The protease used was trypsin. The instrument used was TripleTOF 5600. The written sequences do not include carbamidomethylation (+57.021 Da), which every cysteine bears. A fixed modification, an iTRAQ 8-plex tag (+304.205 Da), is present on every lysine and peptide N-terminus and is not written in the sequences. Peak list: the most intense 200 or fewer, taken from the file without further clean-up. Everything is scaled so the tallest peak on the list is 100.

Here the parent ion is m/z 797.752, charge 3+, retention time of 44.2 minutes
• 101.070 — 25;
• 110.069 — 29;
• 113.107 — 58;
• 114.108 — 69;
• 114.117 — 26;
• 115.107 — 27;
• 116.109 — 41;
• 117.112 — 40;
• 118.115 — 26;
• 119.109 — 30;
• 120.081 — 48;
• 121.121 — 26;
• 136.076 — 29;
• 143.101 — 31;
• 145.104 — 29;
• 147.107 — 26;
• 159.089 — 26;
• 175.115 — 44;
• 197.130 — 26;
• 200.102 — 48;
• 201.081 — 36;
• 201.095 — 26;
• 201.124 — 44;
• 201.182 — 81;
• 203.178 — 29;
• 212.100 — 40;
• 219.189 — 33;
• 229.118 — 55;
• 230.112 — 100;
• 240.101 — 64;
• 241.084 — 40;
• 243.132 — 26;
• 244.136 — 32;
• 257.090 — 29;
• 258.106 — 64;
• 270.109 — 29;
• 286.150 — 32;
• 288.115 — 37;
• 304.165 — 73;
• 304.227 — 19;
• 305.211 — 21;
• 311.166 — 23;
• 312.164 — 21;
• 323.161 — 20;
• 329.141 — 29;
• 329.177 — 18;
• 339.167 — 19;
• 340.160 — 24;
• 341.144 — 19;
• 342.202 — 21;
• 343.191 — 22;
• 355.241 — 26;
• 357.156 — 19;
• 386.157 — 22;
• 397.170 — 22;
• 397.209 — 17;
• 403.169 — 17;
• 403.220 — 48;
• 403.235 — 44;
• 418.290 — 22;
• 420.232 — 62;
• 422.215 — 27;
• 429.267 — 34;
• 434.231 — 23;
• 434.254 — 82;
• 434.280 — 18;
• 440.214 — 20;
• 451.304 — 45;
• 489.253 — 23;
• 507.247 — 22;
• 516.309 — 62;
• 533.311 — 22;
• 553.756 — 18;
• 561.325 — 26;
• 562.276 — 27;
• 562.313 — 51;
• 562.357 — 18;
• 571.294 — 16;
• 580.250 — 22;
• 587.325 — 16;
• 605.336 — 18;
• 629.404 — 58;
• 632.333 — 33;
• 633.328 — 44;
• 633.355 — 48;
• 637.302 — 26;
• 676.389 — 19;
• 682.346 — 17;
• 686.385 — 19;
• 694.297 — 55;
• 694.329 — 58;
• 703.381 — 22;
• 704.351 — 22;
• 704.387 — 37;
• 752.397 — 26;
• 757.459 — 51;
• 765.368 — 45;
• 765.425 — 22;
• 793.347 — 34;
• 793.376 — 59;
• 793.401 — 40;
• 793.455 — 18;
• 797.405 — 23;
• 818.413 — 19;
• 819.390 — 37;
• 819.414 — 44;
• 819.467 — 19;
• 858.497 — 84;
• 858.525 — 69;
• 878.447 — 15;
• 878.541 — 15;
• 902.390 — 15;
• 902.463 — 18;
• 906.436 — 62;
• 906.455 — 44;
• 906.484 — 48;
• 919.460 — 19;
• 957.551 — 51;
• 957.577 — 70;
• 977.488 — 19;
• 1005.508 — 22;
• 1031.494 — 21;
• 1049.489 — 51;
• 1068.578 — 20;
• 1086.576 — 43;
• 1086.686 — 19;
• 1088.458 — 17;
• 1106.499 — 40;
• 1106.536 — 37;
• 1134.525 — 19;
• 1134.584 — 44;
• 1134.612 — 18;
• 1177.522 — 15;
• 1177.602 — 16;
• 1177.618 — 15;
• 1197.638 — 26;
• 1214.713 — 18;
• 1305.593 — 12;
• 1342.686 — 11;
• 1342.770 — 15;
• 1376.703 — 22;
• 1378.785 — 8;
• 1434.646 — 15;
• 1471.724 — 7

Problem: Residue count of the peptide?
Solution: The peptide is 19 residues long.

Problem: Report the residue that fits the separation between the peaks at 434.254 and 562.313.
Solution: The separation is 128.059, consistent with glutamine (Q) at residue mass 128.059.

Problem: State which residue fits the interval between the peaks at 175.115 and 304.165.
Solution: The interval measures 129.050 and matches glutamate (E), residue mass 129.043.

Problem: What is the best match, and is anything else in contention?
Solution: EQAADTEGAQEVTQLLVER
ID confidence: almost certain, 99%
Other contenders: none

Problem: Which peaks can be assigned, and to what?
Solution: 858.497 [y(7)], 434.254 [b(1)], 304.165 [y(2)], 957.577 [y(8)], 114.108 [tag reporter], 258.106 [internal AAD], 516.309 [y(4)], 113.107 [tag reporter], 629.404 [y(5)], 757.459 [y(6)], 562.313 [b(2)], 1049.489 [b(7)], 633.355 [b(3)], 175.115 [y(1)], 403.235 [y(3)], 819.414 [b(5)], 906.455 [y(17)-18^2], 116.109 [tag reporter], 117.112 [tag reporter], 704.387 [b(4)], 1106.536 [b(8)], 286.150 [y(2)-18], 119.109 [tag reporter], 115.107 [tag reporter], 118.115 [tag reporter], 121.121 [tag reporter], 1197.638 [y(10)-17], 114.117 [tag reporter], 101.070 [immonium Q], 342.202 [internal LVE], 305.211 [cleaved tag], 1031.494 [b(7)-18], 676.389 [a(4)], 686.385 [b(4)-18], 902.463 [b(6)-18], 1434.646 [b(11)]

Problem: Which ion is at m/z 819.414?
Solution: What appears at m/z 819.414 is b(5), namely the first 5 residues (EQAAD), charge 1+.

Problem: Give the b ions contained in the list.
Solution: b1, b2, b3, b4, b5, b7, b8 and b11.

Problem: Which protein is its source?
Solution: AP-3 complex subunit delta-1 (Ap3d1, F7F0K5), residues 538 to 556.

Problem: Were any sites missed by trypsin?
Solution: No.